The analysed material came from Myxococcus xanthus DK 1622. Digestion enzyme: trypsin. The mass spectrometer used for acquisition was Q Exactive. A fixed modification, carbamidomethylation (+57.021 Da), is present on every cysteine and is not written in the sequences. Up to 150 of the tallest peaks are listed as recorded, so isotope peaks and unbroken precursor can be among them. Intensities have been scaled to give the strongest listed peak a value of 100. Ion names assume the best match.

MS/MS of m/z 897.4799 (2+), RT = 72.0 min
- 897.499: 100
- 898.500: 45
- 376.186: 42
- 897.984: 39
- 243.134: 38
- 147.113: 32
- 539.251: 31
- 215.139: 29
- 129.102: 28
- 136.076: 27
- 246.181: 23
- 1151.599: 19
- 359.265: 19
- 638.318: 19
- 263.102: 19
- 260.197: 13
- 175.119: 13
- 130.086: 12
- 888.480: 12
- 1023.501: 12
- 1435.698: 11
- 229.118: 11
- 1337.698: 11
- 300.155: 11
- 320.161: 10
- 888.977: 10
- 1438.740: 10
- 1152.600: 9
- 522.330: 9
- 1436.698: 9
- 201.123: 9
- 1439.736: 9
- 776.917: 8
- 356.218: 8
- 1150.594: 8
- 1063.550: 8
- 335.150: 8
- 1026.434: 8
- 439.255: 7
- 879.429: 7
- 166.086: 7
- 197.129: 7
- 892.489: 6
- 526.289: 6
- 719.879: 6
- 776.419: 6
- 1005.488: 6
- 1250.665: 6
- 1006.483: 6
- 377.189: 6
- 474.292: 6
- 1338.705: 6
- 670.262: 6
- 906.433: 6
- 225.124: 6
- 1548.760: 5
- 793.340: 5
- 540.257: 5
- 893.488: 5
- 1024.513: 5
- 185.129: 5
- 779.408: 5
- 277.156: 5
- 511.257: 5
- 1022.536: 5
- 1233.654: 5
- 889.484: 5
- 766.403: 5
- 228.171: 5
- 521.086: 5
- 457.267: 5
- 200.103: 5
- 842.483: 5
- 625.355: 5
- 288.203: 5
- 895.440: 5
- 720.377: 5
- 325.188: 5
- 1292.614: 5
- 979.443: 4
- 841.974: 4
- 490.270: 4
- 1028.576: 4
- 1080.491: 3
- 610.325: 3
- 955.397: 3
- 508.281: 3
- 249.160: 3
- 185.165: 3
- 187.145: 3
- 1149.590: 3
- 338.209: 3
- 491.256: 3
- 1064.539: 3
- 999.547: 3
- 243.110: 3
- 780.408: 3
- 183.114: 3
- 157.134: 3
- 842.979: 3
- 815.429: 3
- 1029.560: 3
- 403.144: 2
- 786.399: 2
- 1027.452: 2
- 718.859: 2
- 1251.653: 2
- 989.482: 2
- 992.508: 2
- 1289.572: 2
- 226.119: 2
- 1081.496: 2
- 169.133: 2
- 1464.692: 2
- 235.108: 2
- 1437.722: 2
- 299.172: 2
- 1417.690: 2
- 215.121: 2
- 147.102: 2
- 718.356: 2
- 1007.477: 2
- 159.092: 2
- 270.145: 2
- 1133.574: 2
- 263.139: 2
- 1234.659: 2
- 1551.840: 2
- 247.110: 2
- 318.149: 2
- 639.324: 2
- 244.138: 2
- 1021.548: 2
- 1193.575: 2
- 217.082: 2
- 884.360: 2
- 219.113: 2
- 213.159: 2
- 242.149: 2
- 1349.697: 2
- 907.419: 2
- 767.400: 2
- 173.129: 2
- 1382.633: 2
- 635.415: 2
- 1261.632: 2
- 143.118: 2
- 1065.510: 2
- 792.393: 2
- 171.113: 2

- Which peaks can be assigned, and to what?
  m/z 147.113: y1 +K
m/z 246.181: y2 +V
m/z 359.265: y3 +I
m/z 474.292: y4 +D
m/z 766.403: y6 +YE
m/z 895.440: y7 +E
m/z 1023.501: y8 +Q
m/z 1151.599: y9 +K
m/z 1250.665: y10 +V
m/z 1337.698: y11 +S
m/z 1438.740: y12 +T
m/z 719.879: y12++
m/z 1551.840: y13 +L
m/z 776.419: y13++
m/z 243.134: b2 +EL
m/z 356.218: b3 +L
m/z 457.267: b4 +T
m/z 1028.576: b9
m/z 1435.698: b12 +YED
m/z 718.356: b12++
m/z 129.102: y1-H2O
m/z 130.086: y1-NH3
m/z 228.171: y2-H2O
m/z 1005.488: y8-H2O
m/z 1133.574: y9-H2O
m/z 225.124: b2-H2O
m/z 338.209: b3-H2O
m/z 439.255: b4-H2O
m/z 526.289: b5-H2O
m/z 625.355: b6-H2O
m/z 1417.690: b12-H2O
m/z 815.429: b14-H2O++
m/z 215.139: a2
m/z 888.480: prec-H2O++
m/z 185.165: internal IV-CO
m/z 201.123: internal DI-CO
m/z 213.159: internal IV
m/z 229.118: internal DI
m/z 136.076: immonium Y
m/z 244.138: b2 isotope
m/z 718.859: b12++ isotope
m/z 720.377: y12++ isotope
m/z 767.400: y6 isotope
m/z 776.917: y13++ isotope
m/z 888.977: prec-H2O++ isotope
m/z 889.484: prec-H2O++ 2nd isotope
m/z 1006.483: y8-H2O isotope
m/z 1024.513: y8 isotope
m/z 1152.600: y9 isotope
m/z 1338.705: y11 isotope
m/z 1436.698: b12 isotope
m/z 1439.736: y12 isotope

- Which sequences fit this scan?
    ELLTSVKQEYEDIVK - 99%